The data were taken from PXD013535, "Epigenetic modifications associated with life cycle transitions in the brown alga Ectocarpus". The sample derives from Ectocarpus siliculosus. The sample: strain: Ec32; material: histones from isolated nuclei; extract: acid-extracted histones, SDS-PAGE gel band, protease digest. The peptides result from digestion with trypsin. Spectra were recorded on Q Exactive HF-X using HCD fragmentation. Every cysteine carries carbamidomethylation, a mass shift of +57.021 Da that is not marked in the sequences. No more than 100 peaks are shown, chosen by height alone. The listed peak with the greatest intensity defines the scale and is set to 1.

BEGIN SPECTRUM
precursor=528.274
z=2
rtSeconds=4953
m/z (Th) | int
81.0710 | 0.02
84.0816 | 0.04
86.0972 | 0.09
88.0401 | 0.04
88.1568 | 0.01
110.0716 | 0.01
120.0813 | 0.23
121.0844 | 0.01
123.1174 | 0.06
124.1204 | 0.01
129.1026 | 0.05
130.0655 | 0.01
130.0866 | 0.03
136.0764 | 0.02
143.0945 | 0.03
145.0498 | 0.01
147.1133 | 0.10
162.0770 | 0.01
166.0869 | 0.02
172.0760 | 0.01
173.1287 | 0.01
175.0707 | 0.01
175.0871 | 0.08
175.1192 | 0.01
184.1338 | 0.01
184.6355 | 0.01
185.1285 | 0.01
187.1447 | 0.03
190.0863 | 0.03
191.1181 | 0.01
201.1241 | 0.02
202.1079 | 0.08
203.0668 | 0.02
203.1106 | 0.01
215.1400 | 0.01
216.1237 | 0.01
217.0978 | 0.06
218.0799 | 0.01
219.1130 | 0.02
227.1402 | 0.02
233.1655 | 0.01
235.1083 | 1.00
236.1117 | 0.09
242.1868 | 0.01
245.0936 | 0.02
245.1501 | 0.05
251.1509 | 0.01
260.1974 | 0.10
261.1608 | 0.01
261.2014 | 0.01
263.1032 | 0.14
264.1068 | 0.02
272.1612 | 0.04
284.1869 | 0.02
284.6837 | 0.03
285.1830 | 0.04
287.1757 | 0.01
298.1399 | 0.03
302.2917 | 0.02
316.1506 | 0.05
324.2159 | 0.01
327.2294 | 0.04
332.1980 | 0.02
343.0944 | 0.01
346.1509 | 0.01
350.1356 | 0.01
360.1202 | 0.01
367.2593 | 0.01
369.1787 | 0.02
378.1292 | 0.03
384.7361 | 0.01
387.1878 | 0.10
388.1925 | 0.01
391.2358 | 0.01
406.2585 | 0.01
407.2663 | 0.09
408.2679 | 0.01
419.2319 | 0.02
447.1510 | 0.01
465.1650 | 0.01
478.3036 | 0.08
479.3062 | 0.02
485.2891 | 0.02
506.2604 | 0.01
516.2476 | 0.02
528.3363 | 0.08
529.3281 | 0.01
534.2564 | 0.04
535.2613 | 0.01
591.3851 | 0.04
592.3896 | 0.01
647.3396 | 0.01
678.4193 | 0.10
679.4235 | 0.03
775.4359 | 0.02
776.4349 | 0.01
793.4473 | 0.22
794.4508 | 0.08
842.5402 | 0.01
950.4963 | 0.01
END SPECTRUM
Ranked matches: {"DFDSLAFLK": 0.99}
Modifications: none
Molecular formula: C50H74N10O15
Theoretical neutral mass: 1054.5335 Da
Intensity explained: 74%
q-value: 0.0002
Source protein: TPR domain-containing protein (Esi_0208_0050, D7FQV0)
Position in protein: 331-339
Protein's organism: Ectocarpus siliculosus
Neutral mass: 1054.533 Da
Residues whose order the peaks leave open: D1-F2
Fragment matches:
84.08: immonium K-NH3
86.10: immonium L/I
88.04: a(1)
120.08: immonium F
121.08: immonium F isotope
129.10: y(1)-H2O
130.09: y(1)-NH3
147.11: y(1)
173.13: int. SL-CO
175.07: int. DS-CO
185.13: int. LA
191.12: int. AF-CO
201.12: int. SL
203.07: int. DS
219.11: int. AF
233.17: int. FL-CO
235.11: a(2)
236.11: a(2) isotope
242.19: y(2)-H2O
245.09: b(2)-H2O
260.20: y(2)
261.16: int. FL
261.20: y(2) isotope
263.10: b(2)
264.11: b(2) isotope
272.16: int. SLA
298.14: int. DSL-H2O
316.15: int. DSL
332.20: int. LAF
350.14: a(3)
360.12: b(3)-H2O
378.13: b(3)
387.19: int. DSLA
388.19: int. DSLA isotope
407.27: y(3)
408.27: y(3) isotope
419.23: int. SLAF
447.15: b(4)-H2O
465.17: b(4)
478.30: y(4)
479.31: y(4) isotope
591.39: y(5)
592.39: y(5) isotope
678.42: y(6)
679.42: y(6) isotope
775.44: y(7)-H2O
776.43: y(7)-H2O isotope
793.45: y(7)
794.45: y(7) isotope